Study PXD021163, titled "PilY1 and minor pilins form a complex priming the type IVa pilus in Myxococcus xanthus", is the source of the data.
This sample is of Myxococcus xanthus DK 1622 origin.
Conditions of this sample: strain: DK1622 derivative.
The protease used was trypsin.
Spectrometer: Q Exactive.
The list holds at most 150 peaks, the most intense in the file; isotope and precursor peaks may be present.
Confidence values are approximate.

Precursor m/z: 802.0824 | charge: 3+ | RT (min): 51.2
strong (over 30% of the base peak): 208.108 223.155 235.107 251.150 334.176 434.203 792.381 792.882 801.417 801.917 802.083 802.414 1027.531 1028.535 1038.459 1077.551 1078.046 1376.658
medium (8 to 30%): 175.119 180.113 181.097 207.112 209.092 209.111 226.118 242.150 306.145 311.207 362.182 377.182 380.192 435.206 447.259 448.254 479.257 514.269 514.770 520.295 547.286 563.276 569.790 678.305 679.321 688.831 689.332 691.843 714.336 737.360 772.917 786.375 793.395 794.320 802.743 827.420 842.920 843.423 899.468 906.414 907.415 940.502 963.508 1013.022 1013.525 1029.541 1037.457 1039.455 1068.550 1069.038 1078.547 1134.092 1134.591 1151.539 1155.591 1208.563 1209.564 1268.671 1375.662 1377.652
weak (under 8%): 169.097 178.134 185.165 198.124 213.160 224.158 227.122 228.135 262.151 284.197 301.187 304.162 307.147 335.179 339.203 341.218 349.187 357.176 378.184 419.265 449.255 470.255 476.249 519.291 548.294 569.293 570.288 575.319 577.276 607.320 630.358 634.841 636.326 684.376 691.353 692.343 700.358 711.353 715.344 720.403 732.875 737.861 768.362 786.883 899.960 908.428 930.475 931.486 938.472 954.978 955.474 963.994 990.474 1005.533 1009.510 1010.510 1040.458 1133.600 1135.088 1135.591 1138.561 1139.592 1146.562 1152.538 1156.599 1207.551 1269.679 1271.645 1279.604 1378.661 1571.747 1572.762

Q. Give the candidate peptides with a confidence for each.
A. {"HIEVQILGDQHGHLIHC(+57.02)LER": "99%"}

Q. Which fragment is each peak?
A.
mz,ion
802.414,precursor³⁺ isotope
223.155,a2
1077.551,y8
251.150,b2
802.083,precursor³⁺
175.119,y1
1134.591,y9
1078.547,y8 isotope
802.743,precursor³⁺ 2nd isotope
362.182,b3-H2O
714.336,y5
1069.038,y18-NH3²⁺
1013.022,y17²⁺
827.420,y6
842.920,y14²⁺
1134.092,y19²⁺
691.843,y11-NH3²⁺
1068.550,y18-H2O²⁺
899.468,y15²⁺
940.502,y7
1013.525,y17²⁺ isotope
786.375,y13²⁺
380.192,b3
479.257,b4
843.423,y14²⁺ isotope
607.320,b5
692.343,y11-NH3²⁺ isotope
955.474,y16-NH3²⁺ isotope
1135.591,y9 isotope
636.326,y10²⁺
954.978,y16-NH3²⁺
691.353,y11-H2O²⁺
1271.645,y10
357.176,int(EVQ)
1005.533,b9
700.358,y11²⁺
1571.747,y13
786.883,y13²⁺ isotope
720.403,b6
224.158,a2 isotope
341.218,int(VQI)
284.197,int(ILG)
732.875,b13²⁺
577.276,y4
1133.600,b10
304.162,y2
715.344,y5 isotope
1572.762,y13 isotope
Apparently also in the isolation window: QPPAGIMLDDDSVSR (2+), giving b2 226.118, y2 262.151, y4 448.254, y5 563.276, y6 678.305, y8 906.414, y9 1037.457